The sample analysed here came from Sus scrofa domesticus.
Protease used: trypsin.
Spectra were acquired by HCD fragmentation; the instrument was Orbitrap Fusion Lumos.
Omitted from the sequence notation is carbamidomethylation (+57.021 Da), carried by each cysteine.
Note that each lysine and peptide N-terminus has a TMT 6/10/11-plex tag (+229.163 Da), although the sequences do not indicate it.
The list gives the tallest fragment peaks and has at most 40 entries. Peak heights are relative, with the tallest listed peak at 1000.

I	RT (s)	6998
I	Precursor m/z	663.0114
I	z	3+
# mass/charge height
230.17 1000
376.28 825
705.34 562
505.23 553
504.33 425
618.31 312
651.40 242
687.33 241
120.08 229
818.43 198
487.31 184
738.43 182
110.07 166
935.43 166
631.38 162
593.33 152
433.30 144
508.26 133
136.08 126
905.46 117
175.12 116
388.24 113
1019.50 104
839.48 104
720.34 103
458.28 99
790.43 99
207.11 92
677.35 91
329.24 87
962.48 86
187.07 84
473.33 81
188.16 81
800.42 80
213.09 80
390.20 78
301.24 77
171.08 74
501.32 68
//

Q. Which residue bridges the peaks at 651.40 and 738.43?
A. For a gap of 87.03, the match is serine (S), with residue mass 87.03.

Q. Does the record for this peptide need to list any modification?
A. No, none to report.

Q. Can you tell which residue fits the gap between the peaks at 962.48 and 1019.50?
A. Delta = 57.02; match: glycine (G) (residue mass 57.02).

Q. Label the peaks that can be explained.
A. 376.28 y1 +K | 504.33 y2 +Q | 651.40 y3 +F | 738.43 y4 +S | 839.48 y5 +T | 390.20 b1 +C | 505.23 b2 +D | 618.31 b3 +L | 705.34 b4 +S | 818.43 b5 +L | 905.46 b6 +S | 962.48 b7 +G | 1019.50 b8 +G | 487.31 y2-NH3 | 687.33 b4-H2O | 800.42 b5-H2O | 677.35 a4 | 790.43 a5 | 187.07 GE internal | 120.08 imm. F | 230.17 intact tag

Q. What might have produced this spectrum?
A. CDLSLSGGETSFQK
Confidence: 99%

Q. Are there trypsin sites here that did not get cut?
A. There are none.

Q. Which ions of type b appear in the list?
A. b1, b2, b3, b4, b5, b6, b7 and b8.

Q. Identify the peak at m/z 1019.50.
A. The peak at m/z 1019.50 is assigned to b8, which represents the first 8 residues (CDLSLSGG), charge 1+.